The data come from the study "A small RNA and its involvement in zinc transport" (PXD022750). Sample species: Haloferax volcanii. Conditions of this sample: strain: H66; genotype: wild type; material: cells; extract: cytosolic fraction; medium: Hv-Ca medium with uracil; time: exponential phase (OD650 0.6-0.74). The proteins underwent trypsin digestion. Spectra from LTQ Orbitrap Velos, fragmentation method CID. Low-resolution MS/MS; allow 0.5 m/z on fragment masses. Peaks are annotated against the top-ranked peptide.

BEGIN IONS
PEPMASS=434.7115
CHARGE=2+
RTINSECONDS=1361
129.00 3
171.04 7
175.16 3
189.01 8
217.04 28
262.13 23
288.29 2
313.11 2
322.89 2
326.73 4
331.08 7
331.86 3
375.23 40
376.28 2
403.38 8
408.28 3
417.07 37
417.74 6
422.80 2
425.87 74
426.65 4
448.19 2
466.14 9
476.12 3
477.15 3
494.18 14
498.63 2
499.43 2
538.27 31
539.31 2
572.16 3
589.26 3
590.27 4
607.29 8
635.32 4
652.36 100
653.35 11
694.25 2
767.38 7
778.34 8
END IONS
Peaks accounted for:
| m/z | ion |
|---|---|
| 175.16 | y_1 +R |
| 262.13 | y_2 +S |
| 375.23 | y_3 +L |
| 538.27 | y_4 +Y |
| 652.36 | y_5 +N |
| 326.73 | y_5++ |
| 767.38 | y_6 +D |
| 217.04 | b_2 +TD |
| 331.08 | b_3 +N |
| 494.18 | b_4 +Y |
| 607.29 | b_5 +L |
| 694.25 | b_6 +S |
| 635.32 | y_5-NH3 |
| 313.11 | b_3-H2O |
| 476.12 | b_4-H2O |
| 589.26 | b_5-H2O |
| 590.27 | b_5-NH3 |
| 189.01 | a_2 |
| 466.14 | a_4 |
| 425.87 | prec-H2O++ |
| 376.28 | y_3 M+1 |
| 539.31 | y_4 M+1 |
| 653.35 | y_5 M+1 |
Possible sequences: {"TDNYLSR": "near certain, 99%"}
Molecular formula: C36H57N11O14
Calculated mass: 867.4086 Da
Error: -0.2 ppm
Share of listed intensity explained: 80%
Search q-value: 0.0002
Order not fixed by the main ion series: none